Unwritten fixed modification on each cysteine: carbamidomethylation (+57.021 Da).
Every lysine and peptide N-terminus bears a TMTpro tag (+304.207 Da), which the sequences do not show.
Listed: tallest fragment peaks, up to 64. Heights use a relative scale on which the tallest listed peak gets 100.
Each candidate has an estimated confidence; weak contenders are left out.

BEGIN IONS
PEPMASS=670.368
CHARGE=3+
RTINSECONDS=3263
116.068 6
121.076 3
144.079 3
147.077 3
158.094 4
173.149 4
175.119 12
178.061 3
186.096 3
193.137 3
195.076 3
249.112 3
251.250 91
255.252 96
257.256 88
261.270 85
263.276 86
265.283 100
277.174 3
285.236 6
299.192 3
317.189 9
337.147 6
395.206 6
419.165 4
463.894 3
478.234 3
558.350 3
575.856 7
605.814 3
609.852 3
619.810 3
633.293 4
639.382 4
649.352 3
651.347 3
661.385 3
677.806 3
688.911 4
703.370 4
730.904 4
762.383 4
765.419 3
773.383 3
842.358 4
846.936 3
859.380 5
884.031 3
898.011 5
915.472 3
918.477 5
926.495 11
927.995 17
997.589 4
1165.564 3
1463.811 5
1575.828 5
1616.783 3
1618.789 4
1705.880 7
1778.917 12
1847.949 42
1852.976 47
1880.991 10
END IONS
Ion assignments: 175.119 y1; 633.293 y5; 859.380 y7; 703.370 y9++; 1575.828 y11; 575.856 b5++; 688.911 b7++; 1463.811 b8; 158.094 y1-NH3; 842.358 y7-NH3
Rank 1: EGLNKPESNEQR
Match probability: 90%
Chemical formula: C72[13C]14H143N21[15N]4O29
Calculated monoisotopic mass: 2008.0835 Da
Protein match: Actin-related protein 8 (Actr8, G3GUU0)
Location: 95-106
Observed mass: 2008.082 Da
Residues the ladder does not order: G2-L3, N4-K5, P6-E7, N9-Q11

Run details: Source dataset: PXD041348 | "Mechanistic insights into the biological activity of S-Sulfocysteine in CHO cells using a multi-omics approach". Sample: Cricetulus griseus. Conditions of this sample: run type: fraction series; strain: CHO-K1 GS; material: cells; extract: tryptic peptides, high pH reversed-phase fraction; fraction: fraction 2. Protein digestion was performed with trypsin. The instrument in this experiment was timsTOF Pro.